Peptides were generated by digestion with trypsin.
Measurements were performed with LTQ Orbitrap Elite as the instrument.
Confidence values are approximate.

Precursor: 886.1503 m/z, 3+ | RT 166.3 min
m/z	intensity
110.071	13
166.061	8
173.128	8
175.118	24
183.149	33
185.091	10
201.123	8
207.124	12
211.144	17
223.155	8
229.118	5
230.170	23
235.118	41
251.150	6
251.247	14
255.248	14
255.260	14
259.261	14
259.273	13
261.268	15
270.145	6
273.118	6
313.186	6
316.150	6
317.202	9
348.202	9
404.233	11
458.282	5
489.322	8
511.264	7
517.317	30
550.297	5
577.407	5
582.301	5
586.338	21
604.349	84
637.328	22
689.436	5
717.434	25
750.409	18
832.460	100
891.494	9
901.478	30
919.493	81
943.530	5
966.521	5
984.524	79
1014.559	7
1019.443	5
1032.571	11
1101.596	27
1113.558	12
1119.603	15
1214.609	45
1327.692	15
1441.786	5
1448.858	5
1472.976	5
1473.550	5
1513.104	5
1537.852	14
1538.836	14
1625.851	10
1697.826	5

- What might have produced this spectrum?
  [+229.1629]-SSLSIDSISPILTEPHLYALDR (near certain)

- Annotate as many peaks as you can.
  - y1, 175.118
- y5, 637.328
- y6, 750.409
- y8, 984.524
- y9, 1113.558
- y10, 1214.609
- y11, 1327.692
- y13, 1537.852
- b1, 317.202
- b2, 404.233
- b3, 517.317
- b4, 604.349
- b5, 717.434
- b6, 832.460
- b7, 919.493
- b8, 1032.571
- b9, 1119.603
- y2-17, 273.118
- y8-18, 966.521
- b4-18, 586.338
- b7-18, 901.478
- b8-18, 1014.559
- b9-18, 1101.596
- a3, 489.322
- a5, 689.436
- a7, 891.494
- int(SL-28), 173.128
- int(PI-28), 183.149
- int(SP), 185.091
- int(SL), 201.123
- int(PH-28), 207.124
- int(PI), 211.144
- int(HL-28), 223.155
- int(ID), 229.118
- int(PH), 235.118
- int(HL), 251.150
- int(SID), 316.150
- int(PHL), 348.202
- int(PHLY), 511.264
- int(PHLYA), 582.301
- immonium H, 110.071
- cleaved tag, 230.170